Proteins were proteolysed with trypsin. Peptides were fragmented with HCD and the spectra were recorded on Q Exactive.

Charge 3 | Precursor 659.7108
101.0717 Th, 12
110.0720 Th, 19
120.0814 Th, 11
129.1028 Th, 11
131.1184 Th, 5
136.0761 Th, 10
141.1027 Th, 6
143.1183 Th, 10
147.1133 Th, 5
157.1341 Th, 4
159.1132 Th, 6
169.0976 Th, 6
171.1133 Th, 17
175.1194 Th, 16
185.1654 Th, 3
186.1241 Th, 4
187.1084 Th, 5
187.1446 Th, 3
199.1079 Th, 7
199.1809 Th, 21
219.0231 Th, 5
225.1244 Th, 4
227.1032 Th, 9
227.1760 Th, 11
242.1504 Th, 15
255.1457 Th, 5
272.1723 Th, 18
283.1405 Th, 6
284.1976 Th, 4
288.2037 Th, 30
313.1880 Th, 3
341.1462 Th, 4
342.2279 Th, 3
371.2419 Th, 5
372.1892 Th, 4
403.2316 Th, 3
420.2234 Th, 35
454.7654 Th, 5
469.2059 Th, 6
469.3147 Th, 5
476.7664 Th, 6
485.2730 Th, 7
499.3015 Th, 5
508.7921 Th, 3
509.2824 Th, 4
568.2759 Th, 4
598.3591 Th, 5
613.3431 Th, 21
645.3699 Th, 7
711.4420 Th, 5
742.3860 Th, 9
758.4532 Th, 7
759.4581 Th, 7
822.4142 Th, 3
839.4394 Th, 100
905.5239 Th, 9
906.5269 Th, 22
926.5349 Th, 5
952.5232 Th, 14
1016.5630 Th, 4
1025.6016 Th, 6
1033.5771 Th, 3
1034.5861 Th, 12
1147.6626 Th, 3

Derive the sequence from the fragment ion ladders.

The neutral mass is 1976.111 Da for the 3+ precursor at m/z 659.7108.

y series from the C-terminal end, starting value H2O + H+ (19.018):
y1 175.1194: +156.1016 = R
y2 272.1723: +97.0529 = P
y3 371.2419: +99.0696 = V
y4 499.3015: +128.0596 = Q
y5 613.3431: +114.0416 = N
y6 742.3860: +129.0429 = E
y7 839.4394: +97.0534 = P
y8 952.5232: +113.0838 = L/I
Gap between the last y ion and the whole peptide (MH+): 1024.59 = a gap that this step does not resolve

From the N-terminus, the b series, with one proton (1.007) as its origin:
b2 227.1760: +226.1687 = tentatively L/I + L/I
b 469.3147: +242.1387 = perhaps E + L/I, or K + N (order unknown)
b 598.3591: +129.0444 = E
b 711.4420: +113.0829 = L/I
b 926.5349: +215.0929 = perhaps N + T, or Q + S (order unknown)
b 1025.6016: +99.0667 = V

Sequence with mass gaps: {226.1687}{242.1387}EL{215.0929}VLPENQVPR. L is written for L/I.

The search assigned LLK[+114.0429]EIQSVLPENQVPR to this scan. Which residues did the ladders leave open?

226.1687 = LL (calculated 226.168)
242.1387 = K[+114.0429] (calculated 242.138)
215.0929 = QS (calculated 215.091)
The peptide's calculated mass is 1976.105 Da.

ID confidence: 99%
Identified fragments:
m/z 839.44: y7+
m/z 420.22: y7++
m/z 199.18: a2+
m/z 613.34: y5+
m/z 272.17: y2+
m/z 175.12: y1+
m/z 242.15: int. IQ
m/z 952.52: y8+
m/z 101.07: imm(Q)
m/z 227.18: b2+
m/z 742.39: y6+
m/z 227.10: int. PE
m/z 485.27: int. LK[+114.0429]E
m/z 199.11: int. PE-CO
m/z 476.77: y8++
m/z 159.11: int. SV-CO
m/z 469.21: int. PENQ
m/z 1025.60: b8+
m/z 169.10: int. SV-H2O
m/z 711.44: b5+
m/z 371.24: y3+
m/z 187.11: int. SV
m/z 598.36: b4+
m/z 255.15: y2-NH3+
m/z 499.30: y4+
m/z 454.77: b7-H2O++
m/z 926.53: b7+
m/z 469.31: b3+
m/z 372.19: int. K[+114.0429]E
m/z 186.12: y3++
m/z 568.28: int. PENQV
m/z 341.15: int. PEN
m/z 822.41: y7-NH3+
m/z 1033.58: y9-H2O+